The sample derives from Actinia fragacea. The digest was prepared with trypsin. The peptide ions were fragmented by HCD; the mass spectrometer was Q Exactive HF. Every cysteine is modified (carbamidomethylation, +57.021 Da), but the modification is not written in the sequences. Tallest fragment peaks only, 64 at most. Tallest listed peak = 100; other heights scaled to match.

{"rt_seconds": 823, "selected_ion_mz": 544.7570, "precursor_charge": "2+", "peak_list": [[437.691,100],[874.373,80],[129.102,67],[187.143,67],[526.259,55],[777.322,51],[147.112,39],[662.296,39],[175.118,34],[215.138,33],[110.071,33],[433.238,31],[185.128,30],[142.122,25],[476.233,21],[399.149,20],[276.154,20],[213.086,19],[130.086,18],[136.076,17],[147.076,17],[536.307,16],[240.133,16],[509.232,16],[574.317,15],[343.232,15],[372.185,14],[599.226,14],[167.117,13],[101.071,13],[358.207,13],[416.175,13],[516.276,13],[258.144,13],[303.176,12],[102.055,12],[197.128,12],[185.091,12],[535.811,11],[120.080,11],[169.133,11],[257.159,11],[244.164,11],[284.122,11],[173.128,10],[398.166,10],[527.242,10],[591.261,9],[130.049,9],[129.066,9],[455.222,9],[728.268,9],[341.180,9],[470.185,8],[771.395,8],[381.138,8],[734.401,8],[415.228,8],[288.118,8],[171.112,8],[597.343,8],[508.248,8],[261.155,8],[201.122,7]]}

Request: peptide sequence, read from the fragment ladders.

The 2+ precursor at m/z 544.7570 corresponds to a neutral mass of 1087.499 Da.

From a start of water plus a proton (19.018), the y ions read from the C-terminal end:
y1 147.112: +128.094 = K
y2 276.154: +129.042 = E
y4 476.233: +200.079 = a gap consistent with A + E
y5 591.261: +115.028 = D
y6 662.296: +71.035 = A
y7 777.322: +115.026 = D
y8 874.373: +97.051 = P
MH+ exceeds the last y ion by 214.13, corresponding to a gap consistent with L/I + T

These steps get as far as [gap 214.13]PDAD[gap 200.079]EK, leaving the gaps open.

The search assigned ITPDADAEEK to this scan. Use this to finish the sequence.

214.13 = IT (calculated 214.132)
200.079 = AE (calculated 200.080)
The peptide's calculated mass is 1087.503 Da.

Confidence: 0.99
Peaks accounted for: 102.055 (imm E), 129.102 (y1-H2O), 130.086 (y1-NH3), 147.112 (y1), 187.143 (a2), 197.128 (b2-H2O), 215.138 (b2), 258.144 (y2-H2O), 276.154 (y2), 284.122 (internal-PDA), 399.149 (internal-PDAD), 437.691 (y8++), 470.185 (internal-PDADA), 476.233 (y4), 591.261 (y5), 599.226 (internal-PDADAE), 662.296 (y6), 777.322 (y7), 874.373 (y8)